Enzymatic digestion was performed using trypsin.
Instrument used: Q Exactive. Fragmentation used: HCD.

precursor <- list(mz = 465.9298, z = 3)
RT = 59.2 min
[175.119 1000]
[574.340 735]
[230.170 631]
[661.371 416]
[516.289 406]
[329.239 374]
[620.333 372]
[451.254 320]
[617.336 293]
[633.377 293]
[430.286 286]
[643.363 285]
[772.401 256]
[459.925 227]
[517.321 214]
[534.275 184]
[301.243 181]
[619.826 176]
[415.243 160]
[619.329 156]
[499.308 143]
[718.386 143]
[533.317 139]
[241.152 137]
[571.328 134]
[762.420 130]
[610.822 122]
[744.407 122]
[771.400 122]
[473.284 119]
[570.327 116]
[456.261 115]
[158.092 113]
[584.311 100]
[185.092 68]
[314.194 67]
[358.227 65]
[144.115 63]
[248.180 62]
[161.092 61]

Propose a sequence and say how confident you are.
[TMT6plex]-VTSGSTTTTRR (prob. 99%)

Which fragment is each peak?
y1 +R at 175.119 | y4 +TTR at 533.317 | y10++ at 534.275 | b1 +[TMT6plex]-V at 329.239 | b2 +T at 430.286 | b3 +S at 517.321 | b4 +G at 574.340 | b5 +S at 661.371 | b6 +T at 762.420 | y1-NH3 at 158.092 | y2-NH3 at 314.194 | y3-NH3 at 415.243 | y4-NH3 at 516.289 | y5-NH3 at 617.336 | y6-NH3 at 718.386 | b3-H2O at 499.308 | b5-H2O at 643.363 | b6-H2O at 744.407 | a1 at 301.243 | a5 at 633.377 | parent-H2O+++ at 459.925 | tag ion at 230.170

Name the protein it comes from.
Fibrinogen alpha chain (FGA, P02671), residues 449 to 459.

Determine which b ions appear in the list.
b1, b2, b3, b4, b5 and b6.

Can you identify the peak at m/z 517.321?
That's b3 at m/z 517.321, in other words the first 3 residues (VTS), charge 1+.